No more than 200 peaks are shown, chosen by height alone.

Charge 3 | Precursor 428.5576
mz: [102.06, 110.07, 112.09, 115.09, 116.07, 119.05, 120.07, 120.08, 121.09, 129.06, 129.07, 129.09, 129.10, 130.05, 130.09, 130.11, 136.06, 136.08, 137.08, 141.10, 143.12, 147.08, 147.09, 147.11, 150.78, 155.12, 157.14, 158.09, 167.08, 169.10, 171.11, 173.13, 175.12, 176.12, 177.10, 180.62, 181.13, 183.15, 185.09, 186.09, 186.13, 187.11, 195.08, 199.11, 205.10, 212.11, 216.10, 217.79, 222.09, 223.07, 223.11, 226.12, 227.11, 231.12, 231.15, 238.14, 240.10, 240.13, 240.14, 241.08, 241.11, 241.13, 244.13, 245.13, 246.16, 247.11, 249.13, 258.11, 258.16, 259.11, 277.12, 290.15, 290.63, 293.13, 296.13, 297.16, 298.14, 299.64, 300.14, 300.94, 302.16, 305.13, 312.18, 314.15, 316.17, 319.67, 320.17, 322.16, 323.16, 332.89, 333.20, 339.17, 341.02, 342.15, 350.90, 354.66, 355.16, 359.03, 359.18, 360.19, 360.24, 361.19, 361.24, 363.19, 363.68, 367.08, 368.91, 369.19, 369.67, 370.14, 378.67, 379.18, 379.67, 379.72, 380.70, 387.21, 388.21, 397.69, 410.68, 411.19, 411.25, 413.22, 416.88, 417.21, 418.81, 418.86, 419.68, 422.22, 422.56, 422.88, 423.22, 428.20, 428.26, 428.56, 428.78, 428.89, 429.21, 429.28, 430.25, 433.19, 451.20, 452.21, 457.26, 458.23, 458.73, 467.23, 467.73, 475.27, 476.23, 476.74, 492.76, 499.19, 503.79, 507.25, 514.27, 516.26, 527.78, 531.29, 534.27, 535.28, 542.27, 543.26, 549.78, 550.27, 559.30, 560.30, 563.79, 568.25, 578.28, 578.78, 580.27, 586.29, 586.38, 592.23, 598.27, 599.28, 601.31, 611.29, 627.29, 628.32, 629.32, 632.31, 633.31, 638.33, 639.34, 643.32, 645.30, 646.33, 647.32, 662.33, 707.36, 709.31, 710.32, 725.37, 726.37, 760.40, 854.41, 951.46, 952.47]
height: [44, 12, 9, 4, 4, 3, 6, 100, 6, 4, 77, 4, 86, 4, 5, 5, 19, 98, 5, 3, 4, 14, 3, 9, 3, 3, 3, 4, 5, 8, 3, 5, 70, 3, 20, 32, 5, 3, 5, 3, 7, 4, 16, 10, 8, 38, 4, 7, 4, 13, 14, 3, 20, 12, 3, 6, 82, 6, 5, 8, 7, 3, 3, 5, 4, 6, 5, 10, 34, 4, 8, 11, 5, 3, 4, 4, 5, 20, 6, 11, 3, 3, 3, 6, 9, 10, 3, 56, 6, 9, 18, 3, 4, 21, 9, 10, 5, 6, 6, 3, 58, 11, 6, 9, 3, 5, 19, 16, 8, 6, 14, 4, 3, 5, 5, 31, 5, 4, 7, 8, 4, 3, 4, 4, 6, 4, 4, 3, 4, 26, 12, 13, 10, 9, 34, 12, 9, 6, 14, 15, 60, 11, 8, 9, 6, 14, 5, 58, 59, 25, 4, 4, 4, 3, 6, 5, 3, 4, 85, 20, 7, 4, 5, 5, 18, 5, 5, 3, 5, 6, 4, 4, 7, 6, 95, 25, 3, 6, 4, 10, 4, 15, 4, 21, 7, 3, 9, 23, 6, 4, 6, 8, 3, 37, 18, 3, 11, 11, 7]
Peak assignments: y1 +R (175.12); y3 +GK (360.24); y3++ (180.62); y4 +D (475.27); y4++ (238.14); y5 +Y (638.33); y5++ (319.67); y6 +S (725.37); y6++ (363.19); y7 +E (854.41); y8 +P (951.46); y8++ (476.23); y9++ +F (549.78); y10++ +G (578.28); b2 +KG (186.13); b3 +F (333.20); b4 +P (430.25); b5 +E (559.30); b6 +S (646.33); y1-NH3 (158.09); y4-H2O (457.26); y6-H2O (707.36); y8-H2O++ (467.23); b2-NH3 (169.10); b3-NH3 (316.17); b4-NH3 (413.22); b5-NH3 (542.27); b6-H2O (628.32); prec-NH3+++ (422.88); prec+++ (428.56); internal GFP (302.16); internal PESYD (592.23); immonium E (102.06); immonium R-NH3 (112.09); immonium F (120.08); immonium Y (136.08); immonium F iso1 (121.09); immonium Y iso1 (137.08); y1 iso1 (176.12); y3++ iso1 (181.13); y5++ iso1 (320.17); y3 iso1 (361.24); prec-NH3+++ iso1 (423.22); prec+++ iso1 (428.89); y8-H2O++ iso1 (467.73); y8++ iso1 (476.74); y9++ iso1 (550.27); b5 iso1 (560.30); y10++ iso1 (578.78); y5 iso1 (639.34); y6 iso1 (726.37); y8 iso1 (952.47)
Match: KGFPESYDGKR (prob. 0.99)
Mods: none; Theoretical neutral mass: 1282.6306 Da; Mass error: +15.8 ppm; Cleavages seen: 9 of 10; Protein match: Pantothenate kinase (coaA, A0A1D2KVT5); Protein positions: 139-149; Species: Brochothrix thermosphacta; Measured neutral mass: 1282.651 Da

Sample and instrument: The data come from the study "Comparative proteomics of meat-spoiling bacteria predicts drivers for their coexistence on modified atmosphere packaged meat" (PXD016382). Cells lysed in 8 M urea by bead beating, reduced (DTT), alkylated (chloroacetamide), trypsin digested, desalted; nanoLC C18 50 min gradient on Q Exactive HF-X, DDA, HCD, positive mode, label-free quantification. The sample: material: bacterial cells; medium: meat simulation medium; time: exponential growth phase. The protease used was trypsin. Tandem mass spectra were obtained on Q Exactive HF-X by means of HCD fragmentation.